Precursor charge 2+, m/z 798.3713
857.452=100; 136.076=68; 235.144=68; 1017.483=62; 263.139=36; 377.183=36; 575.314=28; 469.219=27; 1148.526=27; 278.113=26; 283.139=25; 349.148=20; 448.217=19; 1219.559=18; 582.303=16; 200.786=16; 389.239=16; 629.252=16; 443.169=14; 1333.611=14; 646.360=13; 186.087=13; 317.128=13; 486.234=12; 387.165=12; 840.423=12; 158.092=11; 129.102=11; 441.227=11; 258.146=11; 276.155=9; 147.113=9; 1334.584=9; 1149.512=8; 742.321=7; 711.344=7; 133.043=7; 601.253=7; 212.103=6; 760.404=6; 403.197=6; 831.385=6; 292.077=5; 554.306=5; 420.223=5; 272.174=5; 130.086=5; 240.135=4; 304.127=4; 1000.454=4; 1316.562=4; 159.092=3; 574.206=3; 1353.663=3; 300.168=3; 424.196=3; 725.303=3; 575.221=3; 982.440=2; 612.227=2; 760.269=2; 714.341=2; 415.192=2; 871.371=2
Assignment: VYNAMC[Carbamidomethyl]PNAWIEK, probability 99%
Modified residues: carbamidomethylation on C6
Precursor mass error: +0.5 ppm
Intensity explained: 83%
Bonds covered: 11 of 12
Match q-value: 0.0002
Measured neutral mass: 1594.728 Da
Order not fixed by the main ion series: V1-Y2
Explained peaks:
147.113	y1
276.155	y2
389.239	y3
575.314	y4
646.360	y5
760.404	y6
857.452	y7
1017.483	y8
1148.526	y9
1219.559	y10
1333.611	y11
263.139	b2
377.183	b3
448.217	b4
129.102	y1-H2O
130.086	y1-NH3
258.146	y2-H2O
840.423	y7-NH3
420.223	y7-H2O 2+
1000.454	y8-NH3
1316.562	y11-NH3
235.144	a2
158.092	internal NA-CO
186.087	internal NA
212.103	internal PN
278.113	internal YN
283.139	internal PNA
292.077	internal MC[Carbamidomethyl]
317.128	internal NAM
349.148	internal YNA
443.169	internal C[Carbamidomethyl]PNA
469.219	internal PNAW
582.303	internal PNAWI
711.344	internal PNAWIE
133.043	immonium C(cam)
136.076	immonium Y
159.092	immonium W

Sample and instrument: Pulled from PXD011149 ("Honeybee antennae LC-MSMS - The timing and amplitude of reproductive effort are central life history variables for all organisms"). The sample derives from Apis mellifera. Nurse bee antennae homogenized in liquid nitrogen, urea/thiourea/CHAPS lysis, trypsin digestion, high pH reversed-phase fractionation into 7 fractions; nano-LC-MS/MS on Q Exactive HF with EASY-nLC 1200; label-free quantification in PEAKS. Protease: trypsin.